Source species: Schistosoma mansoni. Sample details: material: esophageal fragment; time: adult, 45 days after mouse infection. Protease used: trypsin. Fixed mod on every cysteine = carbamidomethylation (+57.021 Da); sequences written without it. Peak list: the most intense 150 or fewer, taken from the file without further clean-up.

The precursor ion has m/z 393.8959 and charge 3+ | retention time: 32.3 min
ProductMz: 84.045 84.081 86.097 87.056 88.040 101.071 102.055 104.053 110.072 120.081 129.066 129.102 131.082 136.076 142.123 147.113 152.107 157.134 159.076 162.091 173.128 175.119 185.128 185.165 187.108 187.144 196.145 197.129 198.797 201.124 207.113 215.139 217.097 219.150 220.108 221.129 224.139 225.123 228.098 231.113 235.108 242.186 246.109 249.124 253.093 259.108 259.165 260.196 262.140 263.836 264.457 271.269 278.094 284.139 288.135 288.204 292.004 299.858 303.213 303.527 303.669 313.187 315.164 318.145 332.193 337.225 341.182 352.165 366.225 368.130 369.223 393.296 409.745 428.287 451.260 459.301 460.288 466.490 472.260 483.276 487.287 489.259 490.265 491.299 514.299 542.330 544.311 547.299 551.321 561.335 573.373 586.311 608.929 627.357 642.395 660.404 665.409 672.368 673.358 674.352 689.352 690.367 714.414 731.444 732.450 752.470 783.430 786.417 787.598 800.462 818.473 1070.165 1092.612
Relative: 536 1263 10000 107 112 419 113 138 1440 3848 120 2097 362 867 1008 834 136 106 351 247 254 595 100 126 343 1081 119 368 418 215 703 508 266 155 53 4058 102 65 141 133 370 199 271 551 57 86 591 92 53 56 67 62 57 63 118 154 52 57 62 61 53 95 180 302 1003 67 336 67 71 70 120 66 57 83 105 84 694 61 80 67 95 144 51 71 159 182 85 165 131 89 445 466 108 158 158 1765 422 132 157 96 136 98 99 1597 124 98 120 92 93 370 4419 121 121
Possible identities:
1. ITFSASLKGQK 0.99
PTMs: none
Theoretical neutral mass: 1178.6659 Da
Mass error: -0.0 ppm
Cleavages seen: 8 of 10
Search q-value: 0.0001
Observed mass: 1178.666 Da
Labelled peaks: 84.05 Imm-Q-NH3; 84.08 Imm-K-NH3; 86.10 Imm-L/I; 101.07 Imm-Q; 120.08 Imm-F; 129.10 y1-H2O; 131.08 internal-SA-CO; 147.11 y1; 159.08 internal-SA; 173.13 internal-SL-CO; 187.14 a2; 197.13 b2-H2O; 201.12 internal-SL; 207.11 internal-FS-CO; 215.14 b2; 217.10 internal-FS-H2O; 221.13 internal-TF-CO; 228.10 internal-SAS-H2O; 231.11 internal-TF-H2O; 235.11 internal-FS; 242.19 internal-LK; 246.11 internal-SAS; 249.12 internal-TF; 315.16 y3-NH3; 332.19 y3; 366.23 y7++; 409.75 y8++; 460.29 y4; 483.28 y9++; 573.37 y5; 642.40 y6-H2O; 660.40 y6; 714.41 y7-NH3; 731.44 y7; 732.45 y7 M+1; 800.46 y8-H2O; 818.47 y8